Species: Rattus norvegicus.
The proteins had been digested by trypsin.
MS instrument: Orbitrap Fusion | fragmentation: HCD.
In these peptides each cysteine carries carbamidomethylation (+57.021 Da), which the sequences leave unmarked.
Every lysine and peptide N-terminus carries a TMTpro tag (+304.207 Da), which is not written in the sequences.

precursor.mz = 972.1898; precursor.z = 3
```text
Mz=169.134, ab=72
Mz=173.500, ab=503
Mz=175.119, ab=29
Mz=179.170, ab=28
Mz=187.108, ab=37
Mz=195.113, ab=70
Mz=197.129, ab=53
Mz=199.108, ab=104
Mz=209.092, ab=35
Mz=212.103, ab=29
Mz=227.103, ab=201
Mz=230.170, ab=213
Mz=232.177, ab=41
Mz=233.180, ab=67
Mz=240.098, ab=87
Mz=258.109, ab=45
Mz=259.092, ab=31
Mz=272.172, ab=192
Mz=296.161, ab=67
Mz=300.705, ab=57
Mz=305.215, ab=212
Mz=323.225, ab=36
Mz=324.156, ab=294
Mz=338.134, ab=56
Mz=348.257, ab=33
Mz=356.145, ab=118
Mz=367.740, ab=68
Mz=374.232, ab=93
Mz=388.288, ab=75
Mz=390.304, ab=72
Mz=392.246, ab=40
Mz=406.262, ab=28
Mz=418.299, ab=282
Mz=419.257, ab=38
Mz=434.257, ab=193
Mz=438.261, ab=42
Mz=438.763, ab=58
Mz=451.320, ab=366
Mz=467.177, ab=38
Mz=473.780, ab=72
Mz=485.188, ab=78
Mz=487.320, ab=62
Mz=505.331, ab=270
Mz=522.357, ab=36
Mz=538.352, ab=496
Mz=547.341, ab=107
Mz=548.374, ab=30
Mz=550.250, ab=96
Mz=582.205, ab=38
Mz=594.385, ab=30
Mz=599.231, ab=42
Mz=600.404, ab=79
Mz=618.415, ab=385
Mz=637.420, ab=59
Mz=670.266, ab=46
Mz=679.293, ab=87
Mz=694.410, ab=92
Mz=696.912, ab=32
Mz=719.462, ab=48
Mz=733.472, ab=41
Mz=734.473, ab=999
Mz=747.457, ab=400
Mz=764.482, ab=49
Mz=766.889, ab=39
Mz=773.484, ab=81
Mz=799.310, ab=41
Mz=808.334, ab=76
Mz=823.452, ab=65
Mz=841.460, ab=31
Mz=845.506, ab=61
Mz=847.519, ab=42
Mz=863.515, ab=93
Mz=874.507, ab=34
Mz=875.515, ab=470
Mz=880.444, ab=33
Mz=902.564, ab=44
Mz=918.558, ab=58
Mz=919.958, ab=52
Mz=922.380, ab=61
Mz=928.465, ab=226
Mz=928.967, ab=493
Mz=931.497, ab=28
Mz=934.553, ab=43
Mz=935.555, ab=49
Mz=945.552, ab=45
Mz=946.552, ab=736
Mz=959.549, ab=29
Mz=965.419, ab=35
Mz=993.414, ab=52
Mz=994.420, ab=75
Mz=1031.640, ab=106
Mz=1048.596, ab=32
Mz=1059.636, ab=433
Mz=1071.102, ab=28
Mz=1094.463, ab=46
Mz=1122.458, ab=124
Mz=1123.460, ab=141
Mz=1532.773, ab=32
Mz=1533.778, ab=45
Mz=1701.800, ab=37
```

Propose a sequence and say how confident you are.
LSLEQALPPEPEEENAEPVSK - confident

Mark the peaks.
734.473 y4, 946.552 b6, 538.352 y2, 928.967 y14²⁺+i, 875.515 b5, 1059.636 b7, 747.457 b4, 618.415 b3, 451.320 y1, 324.156 internal-PPE, 418.299 b1, 505.331 b2, 928.465 y14²⁺, 305.215 whole tag, 227.103 internal-PE, 356.145 internal-EPE, 1031.640 a7, 199.108 internal-PE-CO, 550.250 internal-PPEPE, 863.515 y5, 240.098 internal-EQ-H2O, 679.293 internal-PPEPEE, 600.404 b3-H2O, 485.188 internal-EPEE, 390.304 a1, 169.134 internal-PV-CO, 195.113 internal-PP, 367.740 y4²⁺, 487.320 b2-H2O, 845.506 y5-H2O, 637.420 y3, 918.558 a6, 338.134 internal-EPE-H2O, 197.129 internal-PV, 919.958 y14-NH3²⁺, 935.555 y6+i, 719.462 a4, 670.266 internal-PEEENA, 258.109 internal-EQ, 1533.778 y11+i, 934.553 y6, 847.519 a5, 599.231 internal-PEEEN, 766.889 y11²⁺, 187.108 internal-VS, 209.092 internal-PE-H2O, 1048.596 y7, 1532.773 y11, 259.092 internal-EE

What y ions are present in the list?
y1, y2, y3, y4, y5, y6, y7, y11 and y14.

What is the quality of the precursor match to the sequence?
The computed m/z is 972.1896; the error is therefore +0.3 ppm.

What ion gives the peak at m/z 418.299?
m/z 418.299 is b1: the first residue (L), charge 1+.

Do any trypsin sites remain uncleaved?
It has none.